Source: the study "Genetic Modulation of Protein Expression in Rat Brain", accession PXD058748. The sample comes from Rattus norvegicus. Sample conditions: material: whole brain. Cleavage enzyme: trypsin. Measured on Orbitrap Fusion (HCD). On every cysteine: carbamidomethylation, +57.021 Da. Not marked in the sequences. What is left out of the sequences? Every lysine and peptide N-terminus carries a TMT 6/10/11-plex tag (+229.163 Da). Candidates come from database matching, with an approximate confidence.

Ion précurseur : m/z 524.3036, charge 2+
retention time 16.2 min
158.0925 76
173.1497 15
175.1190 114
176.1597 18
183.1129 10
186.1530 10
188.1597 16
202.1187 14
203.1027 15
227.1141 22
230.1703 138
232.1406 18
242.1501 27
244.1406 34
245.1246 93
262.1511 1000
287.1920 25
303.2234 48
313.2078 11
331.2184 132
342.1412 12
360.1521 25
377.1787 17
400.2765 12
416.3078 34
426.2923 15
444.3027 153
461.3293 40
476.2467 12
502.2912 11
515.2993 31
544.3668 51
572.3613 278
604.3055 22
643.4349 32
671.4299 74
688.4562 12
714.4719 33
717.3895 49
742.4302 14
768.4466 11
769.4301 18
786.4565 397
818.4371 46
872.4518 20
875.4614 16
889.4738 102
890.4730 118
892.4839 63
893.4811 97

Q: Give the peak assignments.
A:
175.1190,y1
262.1511,y2
377.1787,y3
476.2467,y4
604.3055,y5
717.3895,y6
331.2184,b1
444.3027,b2
572.3613,b3
671.4299,b4
786.4565,b5
158.0925,y1-NH3
244.1406,y2-H2O
245.1246,y2-NH3
360.1521,y3-NH3
426.2923,b2-H2O
768.4466,b5-H2O
769.4301,b5-NH3
303.2234,a1
416.3078,a2
544.3668,a3
643.4349,a4
515.2993,parent-H2O++
242.1501,LQ internal
230.1703,tag ion

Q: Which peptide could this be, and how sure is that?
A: TLQVDSR
Match probability: 0.99